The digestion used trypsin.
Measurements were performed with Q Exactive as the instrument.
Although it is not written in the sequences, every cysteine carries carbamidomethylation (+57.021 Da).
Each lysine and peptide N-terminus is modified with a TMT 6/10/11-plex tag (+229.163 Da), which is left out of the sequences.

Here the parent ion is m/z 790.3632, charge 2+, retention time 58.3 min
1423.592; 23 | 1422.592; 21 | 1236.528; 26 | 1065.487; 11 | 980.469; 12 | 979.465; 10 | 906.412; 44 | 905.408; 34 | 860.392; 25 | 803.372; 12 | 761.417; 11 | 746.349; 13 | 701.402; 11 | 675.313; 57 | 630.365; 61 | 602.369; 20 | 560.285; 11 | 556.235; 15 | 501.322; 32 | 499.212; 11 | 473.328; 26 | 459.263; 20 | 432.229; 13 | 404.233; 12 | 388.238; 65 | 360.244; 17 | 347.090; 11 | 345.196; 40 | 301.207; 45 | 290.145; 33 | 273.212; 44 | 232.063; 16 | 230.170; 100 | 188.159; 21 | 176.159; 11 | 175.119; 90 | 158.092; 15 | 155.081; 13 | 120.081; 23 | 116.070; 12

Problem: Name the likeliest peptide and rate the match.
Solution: DSQDAGGFGPEDR
Match probability: 0.99
Close rivals: none close

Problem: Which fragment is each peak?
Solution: 120.081 -> F immonium | 158.092 -> y1-NH3 | 175.119 -> y1 | 230.170 -> whole tag | 290.145 -> y2 | 345.196 -> b1 | 404.233 -> a2 | 432.229 -> b2 | 499.212 -> y4-NH3 | 556.235 -> y5-NH3 | 560.285 -> b3 | 675.313 -> b4 | 746.349 -> b5 | 803.372 -> b6 | 860.392 -> b7 | 905.408 -> y9

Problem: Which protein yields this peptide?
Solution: Plectin (PLEC, Q15149), residues 1076 to 1088.